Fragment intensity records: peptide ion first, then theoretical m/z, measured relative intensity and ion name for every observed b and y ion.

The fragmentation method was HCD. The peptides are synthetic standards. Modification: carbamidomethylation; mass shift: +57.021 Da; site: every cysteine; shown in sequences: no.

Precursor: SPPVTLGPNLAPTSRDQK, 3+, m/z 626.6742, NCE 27
147.113 [2] [y(1)+]
185.092 [20] [b(2)+]
275.171 [5] [y(2)+]
282.145 [4] [b(3)+]
381.213 [4] [b(4)+]
416.220 [7] [y(7)++]
451.738 [2] [y(8)++]
482.261 [2] [b(5)+]
595.345 [3] [b(6)+]
613.828 [6] [y(11)++]
642.339 [15] [y(12)++]
652.366 [2] [b(7)+]
698.881 [7] [y(13)++]
734.379 [1] [y(6)+]
749.419 [18] [b(8)+]
798.939 [10] [y(15)++]
802.426 [2] [b(16)++]
831.432 [25] [y(7)+]
847.465 [100] [y(16)++]
863.462 [5] [b(9)+]
902.469 [5] [y(8)+]
976.546 [1] [b(10)+]
1283.670 [1] [y(12)+]

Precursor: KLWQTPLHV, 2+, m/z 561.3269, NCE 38
118.086 [2] [y(1)+]
242.186 [10] [b(2)+]
255.145 [100] [y(2)+]
368.229 [9] [y(3)+]
428.266 [4] [b(3)+]
465.282 [48] [y(4)+]
556.324 [3] [b(4)+]
566.330 [21] [y(5)+]
657.372 [9] [b(5)+]
694.388 [4] [y(6)+]
754.425 [3] [b(6)+]
867.509 [17] [b(7)+]
880.468 [18] [y(7)+]
993.552 [6] [y(8)+]

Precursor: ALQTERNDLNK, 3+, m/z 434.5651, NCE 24
147.113 [2] [y(1)+]
185.128 [12] [b(2)+]
261.156 [2] [y(2)+]
313.187 [2] [b(3)+]
374.240 [3] [y(3)+]
380.209 [1] [y(6)++]
444.730 [2] [y(7)++]
495.254 [27] [y(8)++]
559.283 [100] [y(9)++]
615.826 [13] [y(10)++]

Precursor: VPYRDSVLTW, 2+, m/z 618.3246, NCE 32
197.128 [7] [b(2)+]
205.097 [97] [y(1)+]
306.145 [78] [y(2)+]
359.680 [6] [b(6)++]
516.293 [9] [b(4)+]
568.790 [8] [y(9)++]
718.352 [24] [b(6)+]
817.420 [64] [b(7)+]
930.504 [100] [b(8)+]
1031.552 [60] [b(9)+]
1039.521 [11] [y(8)+]
1136.573 [15] [y(9)+]

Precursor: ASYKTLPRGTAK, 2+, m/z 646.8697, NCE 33
147.113 [6] [y(1)+]
159.076 [5] [b(2)+]
218.150 [4] [y(2)+]
322.140 [1] [b(3)+]
376.219 [3] [y(4)+]
422.256 [3] [y(8)++]
450.235 [5] [b(4)+]
486.303 [27] [y(9)++]
532.320 [2] [y(5)+]
538.298 [2] [b(10)++]
551.282 [9] [b(5)+]
567.835 [26] [y(10)++]
573.817 [6] [b(11)++]
611.351 [18] [y(11)++]
629.373 [51] [y(6)+]
664.366 [6] [b(6)+]
742.457 [28] [y(7)+]
843.505 [100] [y(8)+]
971.600 [25] [y(9)+]
1075.589 [2] [b(10)+]
1134.663 [5] [y(10)+]
1146.627 [3] [b(11)+]

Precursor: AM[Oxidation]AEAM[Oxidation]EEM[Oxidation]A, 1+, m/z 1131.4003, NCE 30
219.080 [82] [b(2)+]
237.090 [51] [y(2)+]
290.117 [56] [b(3)+]
366.133 [28] [y(3)+]
419.159 [100] [b(4)+]
490.197 [50] [b(5)+]
637.232 [62] [b(6)+]
642.211 [49] [y(5)+]
713.248 [56] [y(6)+]
766.275 [56] [b(7)+]
895.317 [63] [b(8)+]
913.328 [33] [y(8)+]

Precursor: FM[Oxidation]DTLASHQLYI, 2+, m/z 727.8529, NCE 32
132.102 [13] [y(1)+]
295.111 [68] [b(2)+]
295.165 [71] [y(2)+]
410.138 [44] [b(3)+]
460.203 [16] [b(8)++]
511.186 [23] [b(4)+]
524.232 [100] [b(9)++]
536.308 [5] [y(4)+]
580.774 [17] [b(10)++]
624.270 [6] [b(5)+]
662.306 [2] [b(11)++]
673.367 [17] [y(5)+]
695.307 [5] [b(6)+]
760.399 [12] [y(6)+]
782.339 [4] [b(7)+]
831.436 [14] [y(7)+]
919.398 [15] [b(8)+]
944.520 [9] [y(8)+]
1045.568 [7] [y(9)+]
1047.456 [25] [b(9)+]
1307.630 [2] [y(11)+]
1323.604 [3] [b(11)+]

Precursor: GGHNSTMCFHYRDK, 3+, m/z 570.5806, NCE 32
147.113 [46] [y(1)+]
252.109 [92] [b(3)+]
359.685 [26] [y(5)++]
366.152 [24] [b(4)+]
418.241 [16] [y(3)+]
433.219 [16] [y(6)++]
513.235 [17] [y(7)++]
554.232 [14] [b(6)+]
578.755 [21] [y(8)++]
581.304 [83] [y(4)+]
629.279 [24] [y(9)++]
672.795 [56] [y(10)++]
685.272 [10] [b(7)+]
718.363 [72] [y(5)+]
729.816 [100] [y(11)++]
865.432 [34] [y(6)+]
992.371 [11] [b(9)+]
1025.462 [36] [y(7)+]
1156.503 [11] [y(8)+]

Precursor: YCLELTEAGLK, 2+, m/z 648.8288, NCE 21
147.113 [4] [y(1)+]
260.197 [1] [y(2)+]
317.218 [5] [y(3)+]
324.101 [100] [b(2)+]
388.255 [5] [y(4)+]
437.185 [22] [b(3)+]
487.282 [1] [y(9)++]
517.298 [6] [y(5)+]
566.228 [15] [b(4)+]
567.297 [21] [y(10)++]
618.346 [22] [y(6)+]
679.312 [7] [b(5)+]
731.430 [21] [y(7)+]
780.360 [1] [b(6)+]
860.472 [32] [y(8)+]
973.556 [67] [y(9)+]
1133.587 [4] [y(10)+]
1150.545 [1] [b(10)+]

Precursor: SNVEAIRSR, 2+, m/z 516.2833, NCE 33
175.119 [24] [y(1)+]
202.082 [100] [b(2)+]
262.151 [13] [y(2)+]
301.151 [20] [b(3)+]
301.690 [28] [y(5)++]
366.212 [5] [y(6)++]
415.746 [18] [y(7)++]
418.252 [5] [y(3)+]
430.193 [6] [b(4)+]
472.767 [14] [y(8)++]
531.336 [5] [y(4)+]
602.373 [16] [y(5)+]
731.416 [22] [y(6)+]
770.416 [12] [b(7)+]
830.484 [8] [y(7)+]
857.448 [8] [b(8)+]

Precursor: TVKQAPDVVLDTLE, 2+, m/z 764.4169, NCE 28
148.060 [26] [y(1)+]
201.123 [26] [b(2)+]
261.145 [94] [y(2)+]
329.218 [7] [b(3)+]
362.192 [25] [y(3)+]
370.701 [2] [b(7)++]
420.235 [31] [b(8)++]
457.277 [19] [b(4)+]
469.769 [73] [b(9)++]
477.219 [20] [y(4)+]
526.311 [36] [b(10)++]
528.314 [76] [b(5)+]
583.824 [52] [b(11)++]
590.303 [28] [y(5)+]
634.348 [100] [b(12)++]
664.359 [2] [y(12)++]
689.372 [14] [y(6)+]
690.890 [7] [b(13)++]
740.394 [18] [b(7)+]
839.462 [50] [b(8)+]
938.531 [68] [b(9)+]
1000.520 [18] [y(9)+]
1051.615 [29] [b(10)+]
1071.557 [3] [y(10)+]
1166.642 [24] [b(11)+]
1199.615 [2] [y(11)+]
1267.689 [21] [b(12)+]
1327.710 [10] [y(12)+]
1380.773 [2] [b(13)+]

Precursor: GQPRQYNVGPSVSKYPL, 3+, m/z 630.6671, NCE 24
132.102 [40] [y(1)+]
186.087 [40] [b(2)+]
229.155 [80] [y(2)+]
445.753 [100] [y(8)++]
472.241 [20] [b(8)++]
474.263 [20] [y(9)++]
500.752 [20] [b(9)++]
607.345 [40] [y(5)+]
662.351 [40] [y(12)++]
831.423 [40] [b(15)++]
844.406 [40] [b(7)+]
852.957 [60] [y(15)++]
890.498 [40] [y(8)+]
943.474 [40] [b(8)+]
947.520 [40] [y(9)+]
1000.496 [40] [b(9)+]

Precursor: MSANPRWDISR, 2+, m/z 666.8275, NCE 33
175.119 [49] [y(1)+]
219.080 [16] [b(2)+]
262.151 [8] [y(2)+]
290.117 [7] [b(3)+]
375.235 [100] [y(3)+]
404.160 [9] [b(4)+]
465.251 [20] [y(7)++]
490.262 [9] [y(4)+]
522.273 [4] [y(8)++]
557.791 [6] [y(9)++]
601.307 [3] [y(10)++]
657.314 [7] [b(6)+]
676.341 [16] [y(5)+]
843.393 [3] [b(7)+]
929.495 [3] [y(7)+]
958.420 [78] [b(8)+]
1071.504 [7] [b(9)+]
1158.536 [12] [b(10)+]